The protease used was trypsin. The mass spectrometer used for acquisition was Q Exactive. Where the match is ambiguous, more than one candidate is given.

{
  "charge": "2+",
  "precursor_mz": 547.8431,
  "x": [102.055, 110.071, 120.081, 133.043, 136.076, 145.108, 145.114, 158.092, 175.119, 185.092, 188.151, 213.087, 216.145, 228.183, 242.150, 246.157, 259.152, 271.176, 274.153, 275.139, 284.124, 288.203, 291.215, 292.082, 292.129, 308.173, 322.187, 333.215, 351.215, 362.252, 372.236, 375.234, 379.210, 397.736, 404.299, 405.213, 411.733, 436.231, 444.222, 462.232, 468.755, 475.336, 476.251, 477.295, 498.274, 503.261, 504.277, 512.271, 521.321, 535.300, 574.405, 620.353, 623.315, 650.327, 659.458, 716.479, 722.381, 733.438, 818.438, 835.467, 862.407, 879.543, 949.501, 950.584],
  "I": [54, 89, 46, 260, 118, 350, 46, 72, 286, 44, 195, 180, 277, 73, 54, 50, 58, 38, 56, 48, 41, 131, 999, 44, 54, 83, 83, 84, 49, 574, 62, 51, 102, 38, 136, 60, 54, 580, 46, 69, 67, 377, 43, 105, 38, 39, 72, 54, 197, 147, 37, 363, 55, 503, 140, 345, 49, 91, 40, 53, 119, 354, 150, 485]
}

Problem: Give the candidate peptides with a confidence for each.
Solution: [+144.1021]-AYGLALAK[+144.1021] (confidence 0.99)

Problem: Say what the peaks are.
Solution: immonium Y (136.076) | intact tag (145.108) | a1 (188.151) | b1 (216.145) | int. GLA (242.150) | y1 (291.215) | a2 (351.215) | y2 (362.252) | b2 (379.210) | int. YGLA (405.213) | b3 (436.231) | y3 (475.336) | b5 (620.353) | y5 (659.458) | y6 (716.479) | b6 (733.438) | y7 (879.543)

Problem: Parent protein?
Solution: Transketolase-like protein 2 (Tktl2, Q9D4D4), residues 325 to 332 (other genes whose proteins hold it: 1).

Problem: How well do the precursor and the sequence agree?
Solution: Using the theoretical m/z of 547.8442, one obtains an error of -2.1 ppm.

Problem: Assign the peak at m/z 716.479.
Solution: The identity of the m/z 716.479 peak is y6: the last 6 residues (GLALAK), charge 1+.

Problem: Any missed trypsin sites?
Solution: No.